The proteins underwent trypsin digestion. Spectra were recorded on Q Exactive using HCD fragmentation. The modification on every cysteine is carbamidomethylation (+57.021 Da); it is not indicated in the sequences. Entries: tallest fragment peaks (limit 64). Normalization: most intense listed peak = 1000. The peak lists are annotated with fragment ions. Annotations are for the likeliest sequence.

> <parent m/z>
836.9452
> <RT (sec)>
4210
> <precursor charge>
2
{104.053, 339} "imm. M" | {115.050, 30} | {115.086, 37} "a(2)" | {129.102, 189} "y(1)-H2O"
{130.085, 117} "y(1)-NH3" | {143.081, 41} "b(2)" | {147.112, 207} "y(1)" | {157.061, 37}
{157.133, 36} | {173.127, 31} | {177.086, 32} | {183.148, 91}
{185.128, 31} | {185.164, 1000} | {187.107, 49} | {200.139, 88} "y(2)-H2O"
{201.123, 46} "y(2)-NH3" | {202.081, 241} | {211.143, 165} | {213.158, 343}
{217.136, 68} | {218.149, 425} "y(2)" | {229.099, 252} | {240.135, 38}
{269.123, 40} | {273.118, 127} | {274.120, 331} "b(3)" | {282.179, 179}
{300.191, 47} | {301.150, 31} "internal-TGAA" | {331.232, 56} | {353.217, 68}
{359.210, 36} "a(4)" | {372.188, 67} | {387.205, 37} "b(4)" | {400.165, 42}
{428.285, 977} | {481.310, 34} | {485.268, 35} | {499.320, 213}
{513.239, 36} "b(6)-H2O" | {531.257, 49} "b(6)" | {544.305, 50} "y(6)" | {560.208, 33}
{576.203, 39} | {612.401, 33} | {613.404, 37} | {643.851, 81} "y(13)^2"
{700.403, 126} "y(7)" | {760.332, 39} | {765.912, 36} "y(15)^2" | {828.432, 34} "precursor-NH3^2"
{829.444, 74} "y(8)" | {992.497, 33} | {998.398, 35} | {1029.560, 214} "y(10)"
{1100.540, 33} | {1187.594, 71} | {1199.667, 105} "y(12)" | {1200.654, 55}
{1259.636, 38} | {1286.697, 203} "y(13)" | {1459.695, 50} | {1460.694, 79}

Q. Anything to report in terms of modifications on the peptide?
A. No modification to report.

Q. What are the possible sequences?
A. AAMISGISIERPTGAAK, 90%

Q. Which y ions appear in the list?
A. y1, y2, y6, y7, y8, y10, y12, y13 and y15.

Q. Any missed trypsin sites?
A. No.